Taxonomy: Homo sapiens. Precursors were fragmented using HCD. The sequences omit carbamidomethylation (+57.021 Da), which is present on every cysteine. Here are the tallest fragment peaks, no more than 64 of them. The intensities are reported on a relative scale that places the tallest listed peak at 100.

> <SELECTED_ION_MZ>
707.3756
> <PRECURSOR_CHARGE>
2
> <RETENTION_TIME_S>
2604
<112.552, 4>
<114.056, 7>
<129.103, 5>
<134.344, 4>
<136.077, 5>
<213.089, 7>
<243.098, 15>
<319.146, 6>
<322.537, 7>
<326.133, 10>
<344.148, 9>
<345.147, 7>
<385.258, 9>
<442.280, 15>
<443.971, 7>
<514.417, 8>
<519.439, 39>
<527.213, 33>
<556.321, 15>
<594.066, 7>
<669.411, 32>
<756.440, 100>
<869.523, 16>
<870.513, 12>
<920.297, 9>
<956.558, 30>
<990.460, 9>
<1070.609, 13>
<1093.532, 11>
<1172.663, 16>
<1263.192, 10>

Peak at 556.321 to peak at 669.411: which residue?
Gap: 113.090 | Match: leucine or isoleucine (L/I) | Residue mass: 113.084

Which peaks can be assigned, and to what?
y(3) 385.258
y(4) 442.280
y(5) 556.321
y(6) 669.411
y(7) 756.440
y(8) 869.523
y(9) 956.558
y(10) 1070.609
b(1) 114.056
b(2) 243.098
b(3) 344.148
b(3)-H2O 326.133
b(5)-H2O 527.213

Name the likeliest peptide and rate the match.
1) [Acetyl]-AETNSISLNGPLR | 99%

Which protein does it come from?
Sperm-associated antigen 5 (SPAG5, Q96R06), residues 153 to 165.

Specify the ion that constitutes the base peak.
It is y(7) at m/z 756.440: the last 7 residues (SLNGPLR), charge 1+.

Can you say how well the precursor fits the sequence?
A theoretical m/z of 707.3703 puts the error at +7.6 ppm.